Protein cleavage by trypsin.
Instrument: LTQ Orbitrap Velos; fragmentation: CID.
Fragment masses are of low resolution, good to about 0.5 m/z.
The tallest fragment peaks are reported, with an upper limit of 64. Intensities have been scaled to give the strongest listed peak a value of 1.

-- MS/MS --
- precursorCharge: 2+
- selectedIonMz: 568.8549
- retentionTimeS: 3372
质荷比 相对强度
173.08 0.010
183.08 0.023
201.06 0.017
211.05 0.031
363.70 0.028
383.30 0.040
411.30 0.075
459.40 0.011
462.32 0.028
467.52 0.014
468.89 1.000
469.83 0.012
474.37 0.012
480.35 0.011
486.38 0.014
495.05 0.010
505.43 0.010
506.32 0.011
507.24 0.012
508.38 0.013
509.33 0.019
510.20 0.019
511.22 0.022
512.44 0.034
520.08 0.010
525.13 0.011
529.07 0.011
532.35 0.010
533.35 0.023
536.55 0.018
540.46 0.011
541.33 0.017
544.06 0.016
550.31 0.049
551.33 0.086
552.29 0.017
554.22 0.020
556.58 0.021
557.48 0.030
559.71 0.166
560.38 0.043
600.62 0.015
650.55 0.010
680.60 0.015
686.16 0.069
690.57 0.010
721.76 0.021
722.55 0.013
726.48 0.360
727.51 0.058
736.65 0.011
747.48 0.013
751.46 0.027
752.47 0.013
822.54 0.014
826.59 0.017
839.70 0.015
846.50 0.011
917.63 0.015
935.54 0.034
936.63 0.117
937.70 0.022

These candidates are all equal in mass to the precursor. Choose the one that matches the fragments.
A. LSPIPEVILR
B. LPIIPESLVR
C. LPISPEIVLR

LSPIPEVILR, labeled A.

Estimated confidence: near certain
Ions assigned:
| m/z | ion |
|---|---|
| 468.89 | y8²⁺ |
| 726.48 | y6 |
| 559.71 | precursor-H2O²⁺ |
| 936.63 | y8 |
| 411.30 | b4 |
| 727.51 | y6 M+1 |
| 512.44 | y9²⁺ |
| 363.70 | y6²⁺ |
| 183.08 | b2-H2O |
| 937.70 | y8 M+1 |